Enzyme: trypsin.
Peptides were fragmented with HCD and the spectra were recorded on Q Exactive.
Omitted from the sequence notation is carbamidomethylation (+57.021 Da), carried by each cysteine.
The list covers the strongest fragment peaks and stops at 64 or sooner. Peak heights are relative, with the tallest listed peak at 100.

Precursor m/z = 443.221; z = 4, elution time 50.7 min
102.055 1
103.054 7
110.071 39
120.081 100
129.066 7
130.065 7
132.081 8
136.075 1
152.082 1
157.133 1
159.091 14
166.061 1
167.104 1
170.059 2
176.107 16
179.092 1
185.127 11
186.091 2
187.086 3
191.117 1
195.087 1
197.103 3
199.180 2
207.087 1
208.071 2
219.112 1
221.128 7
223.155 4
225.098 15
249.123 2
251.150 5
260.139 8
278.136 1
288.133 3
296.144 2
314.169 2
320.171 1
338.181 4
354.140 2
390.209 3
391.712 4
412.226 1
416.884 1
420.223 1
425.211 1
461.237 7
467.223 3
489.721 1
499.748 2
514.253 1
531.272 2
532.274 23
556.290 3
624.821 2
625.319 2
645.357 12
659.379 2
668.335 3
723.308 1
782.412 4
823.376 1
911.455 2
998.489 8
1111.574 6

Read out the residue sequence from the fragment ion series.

With a charge of 4+, the precursor at m/z 443.221 amounts to 1768.855 Da as a neutral molecule.

With water plus a proton (19.018) as the starting point, the y ladder from the C-terminus reads:
y1 185.127: +166.109 = R(+10.01)
y2 314.169: +129.042 = E
y3 461.237: +147.068 = F
y4 532.274: +71.037 = A
y5 645.357: +113.083 = L/I
y6 782.412: +137.055 = H
y7 911.455: +129.043 = E
y8 998.489: +87.034 = S
y9 1111.574: +113.085 = L/I
MH+ minus the last y ion: 658.29 = residues left unassigned

Combined: <gap 658.29>LSEHLAFER[Label:13C(6)15N(4)]. These steps give only the mass of each gap. L = Leu or Ile.

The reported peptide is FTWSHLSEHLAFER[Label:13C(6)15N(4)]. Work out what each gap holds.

The gap of 658.29 is FTWSH, calculated 658.286.
Peptide mass: 1768.856 Da (calculated).

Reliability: very strong
Marked peaks: {"y1": 185.13, "y2": 314.17, "y3": 461.24, "y4": 532.27, "y5": 645.36, "y6": 782.41, "y6^2+": 391.71, "y7": 911.46, "y8": 998.49, "y8^2+": 499.75, "y9": 1111.57, "y9^2+": 556.29, "y10^2+": 624.82, "y10^3+": 416.88, "y11^2+": 668.34, "b2": 249.12, "a2": 221.13, "internal AF-CO": 191.12, "internal SH-CO": 197.10, "internal SH-H2O": 207.09, "internal AF": 219.11, "internal HL-CO": 223.16, "internal SH": 225.10, "internal HL": 251.15, "internal TW-CO": 260.14, "internal TW": 288.13, "internal SHL-H2O": 320.17, "internal SHL": 338.18, "internal SEH": 354.14, "internal SHLS": 425.21, "internal HLSE": 467.22, "immonium E": 102.06, "immonium H": 110.07, "immonium F": 120.08, "immonium W": 159.09, "y10^2+ 13C": 625.32}